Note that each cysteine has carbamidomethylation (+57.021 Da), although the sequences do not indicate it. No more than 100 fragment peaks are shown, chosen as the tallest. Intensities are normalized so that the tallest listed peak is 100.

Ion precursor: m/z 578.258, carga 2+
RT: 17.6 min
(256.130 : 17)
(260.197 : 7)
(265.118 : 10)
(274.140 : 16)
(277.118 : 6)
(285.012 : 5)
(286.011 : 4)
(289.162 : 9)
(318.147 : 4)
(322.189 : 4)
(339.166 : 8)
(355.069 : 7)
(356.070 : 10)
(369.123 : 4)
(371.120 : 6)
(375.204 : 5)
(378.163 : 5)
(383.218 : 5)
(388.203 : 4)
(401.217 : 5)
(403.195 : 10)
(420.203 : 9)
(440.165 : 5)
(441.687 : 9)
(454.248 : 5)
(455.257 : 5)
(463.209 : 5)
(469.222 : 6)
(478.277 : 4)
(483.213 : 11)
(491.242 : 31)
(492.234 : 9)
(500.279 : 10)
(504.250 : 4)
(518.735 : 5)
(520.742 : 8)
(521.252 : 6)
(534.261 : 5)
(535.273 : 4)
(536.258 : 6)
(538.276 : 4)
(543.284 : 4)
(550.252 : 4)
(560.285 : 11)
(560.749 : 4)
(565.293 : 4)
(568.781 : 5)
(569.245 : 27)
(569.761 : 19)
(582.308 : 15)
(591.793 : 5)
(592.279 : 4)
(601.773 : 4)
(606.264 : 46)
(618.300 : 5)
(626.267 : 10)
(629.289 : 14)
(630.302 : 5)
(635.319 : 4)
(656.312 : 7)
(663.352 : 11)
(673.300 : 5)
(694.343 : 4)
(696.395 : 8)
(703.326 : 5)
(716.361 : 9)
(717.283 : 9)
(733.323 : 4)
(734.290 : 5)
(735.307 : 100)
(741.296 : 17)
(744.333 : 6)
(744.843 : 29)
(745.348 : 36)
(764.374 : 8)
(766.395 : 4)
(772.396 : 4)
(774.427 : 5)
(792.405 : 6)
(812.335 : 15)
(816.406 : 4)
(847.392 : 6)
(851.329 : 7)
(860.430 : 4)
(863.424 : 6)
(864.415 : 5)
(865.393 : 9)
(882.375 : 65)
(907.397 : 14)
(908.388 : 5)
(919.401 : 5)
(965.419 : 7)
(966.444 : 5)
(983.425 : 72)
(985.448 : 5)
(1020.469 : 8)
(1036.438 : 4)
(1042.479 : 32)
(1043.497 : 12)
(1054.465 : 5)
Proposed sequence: TATFEDAMNR (firm)
Elemental formula: C47H74N14O18S | Calculated monoisotopic mass: 1154.5026 Da | Explained intensity: 39% | Cleavages seen: 8 of 9 | Protein: Uncharacterized protein (MXAN_3776, Q1D5W5) | Protein positions: 95-104 | Protein's organism: Myxococcus xanthus | Neutral mass: 1154.501 Da | Order taken from the database: N9-R10
Fragment ions:
256.130: b_3-H2O
274.140: b_3
277.118: int(FE)
289.162: y_2
403.195: b_4-H2O
420.203: y_3
441.687: y_7^2
483.213: y_8-H2O^2
491.242: y_4
518.735: y_9-H2O^2
550.252: b_5
606.264: y_5
735.307: y_6
882.375: y_7
965.419: y_8-H2O
983.425: y_8
1054.465: y_9

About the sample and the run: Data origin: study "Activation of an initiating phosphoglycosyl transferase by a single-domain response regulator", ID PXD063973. Material from Myxococcus xanthus DK 1622 was analysed. Conditions of this sample: strain: DK1622 background; material: cells. Protein digestion was performed with trypsin. Run on Orbitrap Exploris 480, fragmented with HCD.